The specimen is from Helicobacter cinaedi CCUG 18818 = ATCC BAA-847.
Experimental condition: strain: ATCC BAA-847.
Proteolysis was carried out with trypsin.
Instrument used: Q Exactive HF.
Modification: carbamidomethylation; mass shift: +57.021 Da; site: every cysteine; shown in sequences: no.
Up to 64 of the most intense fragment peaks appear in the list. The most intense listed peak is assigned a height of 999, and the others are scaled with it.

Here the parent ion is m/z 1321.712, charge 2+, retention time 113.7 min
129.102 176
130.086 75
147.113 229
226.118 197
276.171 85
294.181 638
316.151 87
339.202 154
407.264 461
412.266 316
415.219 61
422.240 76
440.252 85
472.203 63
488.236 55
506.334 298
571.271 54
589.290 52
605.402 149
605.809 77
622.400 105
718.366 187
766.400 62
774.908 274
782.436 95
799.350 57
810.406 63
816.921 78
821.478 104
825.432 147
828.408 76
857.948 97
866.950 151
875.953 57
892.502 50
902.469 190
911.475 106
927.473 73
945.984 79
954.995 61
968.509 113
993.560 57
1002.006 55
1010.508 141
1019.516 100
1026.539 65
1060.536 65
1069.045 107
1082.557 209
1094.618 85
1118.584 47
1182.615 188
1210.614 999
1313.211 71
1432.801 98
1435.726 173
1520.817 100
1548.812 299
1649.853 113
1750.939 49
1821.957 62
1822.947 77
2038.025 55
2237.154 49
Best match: AALRPLCWNQPQITTASEVVIFK (confident, 99%)
Modified residues: only the fixed ones; Calculated mass: 2641.4050 Da; Share of listed intensity explained: 89%; Backbone bonds with an ion: 17 of 22; Observed mass: 2641.409 Da; Order not fixed by the main ion series: A1-R4, P5-L6, P11-Q12
Identified fragments: 129.102 y_1-H2O, 130.086 y_1-NH3, 147.113 y_1, 226.118 QP internal, 276.171 y_2-H2O, 294.181 y_2, 316.151 SEV internal, 339.202 PQI internal, 407.264 y_3, 412.266 b_4, 415.219 SEVV internal, 440.252 PQIT internal, 506.334 y_4, 605.402 y_5, 622.400 b_6, 718.366 b_12²⁺, 766.400 b_13-NH3²⁺, 774.908 b_13²⁺, 782.436 b_7, 799.350 PLCWNQ internal, 816.921 b_14-NH3²⁺, 821.478 y_7, 825.432 b_14²⁺, 866.950 b_15-H2O²⁺, 875.953 b_15²⁺, 902.469 b_16-H2O²⁺, 911.475 b_16²⁺, 945.984 b_17-H2O²⁺, 954.995 b_17²⁺, 968.509 b_8, 993.560 y_9, 1002.006 y_17-H2O²⁺, 1010.508 b_18-H2O²⁺, 1019.516 b_18²⁺, 1060.536 b_19-NH3²⁺, 1069.045 b_19²⁺, 1082.557 b_9, 1094.618 y_10, 1118.584 b_20²⁺, 1182.615 a_10, 1210.614 b_10, 1432.801 y_13, 1435.726 b_12, 1520.817 a_13, 1548.812 b_13, 1649.853 b_14, 1821.957 b_16, 1822.947 b_16 13C, 2038.025 b_18